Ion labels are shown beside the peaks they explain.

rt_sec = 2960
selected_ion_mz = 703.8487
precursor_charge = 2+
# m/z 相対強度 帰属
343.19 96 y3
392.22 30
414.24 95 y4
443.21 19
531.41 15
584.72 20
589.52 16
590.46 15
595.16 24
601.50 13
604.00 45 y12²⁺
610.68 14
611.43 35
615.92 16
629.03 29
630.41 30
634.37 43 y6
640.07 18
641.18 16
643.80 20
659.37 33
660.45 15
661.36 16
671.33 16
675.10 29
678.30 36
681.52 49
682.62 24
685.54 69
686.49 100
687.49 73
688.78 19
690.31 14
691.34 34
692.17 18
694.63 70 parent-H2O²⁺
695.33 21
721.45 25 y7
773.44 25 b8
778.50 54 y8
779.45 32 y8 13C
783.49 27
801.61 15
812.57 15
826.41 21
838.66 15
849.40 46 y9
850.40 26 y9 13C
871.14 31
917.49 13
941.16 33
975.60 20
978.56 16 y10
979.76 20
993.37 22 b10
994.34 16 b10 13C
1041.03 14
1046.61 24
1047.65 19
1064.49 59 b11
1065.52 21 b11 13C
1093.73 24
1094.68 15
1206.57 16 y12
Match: SILDEAGSGYAPAR
Match confidence: 0.99
PTMs: none; Chemical formula: C60H95N17O22; Mass error: -0.6 ppm; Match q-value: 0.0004; Protein: Uncharacterized protein (SAMN02745229_03103, A0A1M6B9E2)

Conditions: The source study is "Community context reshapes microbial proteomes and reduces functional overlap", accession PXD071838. Protein cleavage by trypsin. For these spectra the fragmentation method was CID. Fragment m/z values are accurate only to about 0.5.